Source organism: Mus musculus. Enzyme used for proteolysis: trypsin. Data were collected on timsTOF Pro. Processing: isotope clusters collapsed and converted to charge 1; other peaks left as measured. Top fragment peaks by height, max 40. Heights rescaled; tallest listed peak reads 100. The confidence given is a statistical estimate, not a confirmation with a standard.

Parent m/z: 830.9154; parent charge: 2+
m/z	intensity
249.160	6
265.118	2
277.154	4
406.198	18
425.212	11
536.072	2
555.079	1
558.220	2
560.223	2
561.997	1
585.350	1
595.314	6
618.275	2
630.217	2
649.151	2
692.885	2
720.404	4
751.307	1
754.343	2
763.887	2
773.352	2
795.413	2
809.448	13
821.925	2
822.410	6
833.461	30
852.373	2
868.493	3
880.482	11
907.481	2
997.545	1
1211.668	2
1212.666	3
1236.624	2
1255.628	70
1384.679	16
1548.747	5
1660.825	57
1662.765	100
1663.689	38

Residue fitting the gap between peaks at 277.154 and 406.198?
A difference of 129.044 is observed; it matches glutamate (E), residue mass 129.043.

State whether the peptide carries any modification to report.
Yes. Modification entry: hydroxyisobutyrylation on K8.

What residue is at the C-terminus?
Arginine, i.e. R.

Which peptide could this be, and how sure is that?
* IYEPDYAK[hydroxyisobutyryl]AVYSR	fairly confident, 90%

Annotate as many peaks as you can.
249.16 is a2, 277.15 is b2, 406.20 is b3, 425.21 is y3, 595.31 is y5, 618.28 is b5, 809.45 is y6, 852.37 is b7, 880.48 is y7, 1236.62 is b10, 1255.63 is y10, 1384.68 is y11, 1660.83 is p

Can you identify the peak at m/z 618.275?
Ion b5 is the peak at m/z 618.275: the first 5 residues (IYEPD), charge 1+.